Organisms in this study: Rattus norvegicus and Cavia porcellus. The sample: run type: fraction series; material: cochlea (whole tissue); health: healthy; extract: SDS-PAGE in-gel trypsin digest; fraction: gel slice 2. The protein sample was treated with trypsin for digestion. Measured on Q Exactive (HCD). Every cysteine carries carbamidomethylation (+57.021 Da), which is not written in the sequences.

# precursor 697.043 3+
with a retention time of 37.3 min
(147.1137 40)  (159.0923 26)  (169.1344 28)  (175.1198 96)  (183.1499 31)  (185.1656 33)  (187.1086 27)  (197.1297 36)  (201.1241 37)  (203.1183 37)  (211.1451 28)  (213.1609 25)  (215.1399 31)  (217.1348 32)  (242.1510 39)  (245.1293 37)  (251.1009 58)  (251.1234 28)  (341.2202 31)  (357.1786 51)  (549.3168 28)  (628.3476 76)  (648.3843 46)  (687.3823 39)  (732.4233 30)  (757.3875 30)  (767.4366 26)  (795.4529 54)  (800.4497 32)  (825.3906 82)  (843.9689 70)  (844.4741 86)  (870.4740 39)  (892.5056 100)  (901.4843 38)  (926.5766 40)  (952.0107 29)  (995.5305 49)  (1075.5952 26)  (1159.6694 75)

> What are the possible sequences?
1) VSTDSHFRPGIPFVVQFR (confidence 99%)

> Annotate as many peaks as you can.
175.1198 y1; 187.1086 b2; 549.3168 y4; 648.3843 y5; 795.4529 y6; 800.4497 y13++; 843.9689 y14++; 844.4741 y14++ isotope; 892.5056 y7; 901.4843 y15++; 952.0107 y16++; 995.5305 y17++; 1159.6694 y10